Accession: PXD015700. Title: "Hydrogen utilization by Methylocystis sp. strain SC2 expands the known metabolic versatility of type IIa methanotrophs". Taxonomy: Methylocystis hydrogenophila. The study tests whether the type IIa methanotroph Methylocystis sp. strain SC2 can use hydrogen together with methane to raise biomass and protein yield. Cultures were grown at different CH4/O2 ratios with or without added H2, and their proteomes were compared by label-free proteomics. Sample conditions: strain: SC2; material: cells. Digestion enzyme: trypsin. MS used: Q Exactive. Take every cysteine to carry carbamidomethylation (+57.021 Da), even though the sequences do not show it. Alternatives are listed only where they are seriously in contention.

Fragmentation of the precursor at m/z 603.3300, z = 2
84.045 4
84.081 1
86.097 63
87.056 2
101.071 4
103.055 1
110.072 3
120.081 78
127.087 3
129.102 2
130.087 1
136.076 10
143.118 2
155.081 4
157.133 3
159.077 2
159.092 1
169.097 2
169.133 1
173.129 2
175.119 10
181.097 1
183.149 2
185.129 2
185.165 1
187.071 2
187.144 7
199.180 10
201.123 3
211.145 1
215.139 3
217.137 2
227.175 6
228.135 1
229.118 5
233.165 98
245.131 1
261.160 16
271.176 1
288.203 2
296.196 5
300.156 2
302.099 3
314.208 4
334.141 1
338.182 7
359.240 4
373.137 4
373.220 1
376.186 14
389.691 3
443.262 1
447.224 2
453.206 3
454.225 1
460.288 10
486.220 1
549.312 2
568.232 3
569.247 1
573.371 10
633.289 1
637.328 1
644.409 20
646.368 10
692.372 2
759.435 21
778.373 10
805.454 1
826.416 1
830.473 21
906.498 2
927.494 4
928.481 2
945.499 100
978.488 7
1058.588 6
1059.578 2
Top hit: FVEADALTALR
Match probability: 99%
PTMs: none | Formula: C54H88N14O17 | Monoisotopic mass: 1204.6452 Da | Precursor mass error: +0.2 ppm | Share of listed intensity explained: 45% | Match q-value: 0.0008 | Source protein: Class I SAM-dependent methyltransferase (EHO51_10440, A0A3G8M8I5) | Order not shown by the fragments: V2-E3
Explained peaks: y(1) +R 175.119 | y(2) +L 288.203 | y(3) +A 359.240 | y(4) +T 460.288 | y(5) +L 573.371 | y(6) +A 644.409 | y(7) +D 759.435 | y(8) +A 830.473 | y(10) +VE 1058.588 | b(3) +FVE 376.186 | b(4) +A 447.224 | b(6) +DA 633.289 | y(2)-17 271.176 | y(4)-17 443.262 | internal-AL-28 157.133 | internal-AD-28 159.077 | internal-AL 185.129 | internal-AD 187.071 | internal-LT-28 187.144 | internal-VE-28 201.123 | internal-LT 215.139 | internal-VE 229.118 | internal-VEA 300.156 | immonium E-18 84.045 | immonium L/I 86.097 | immonium F 120.081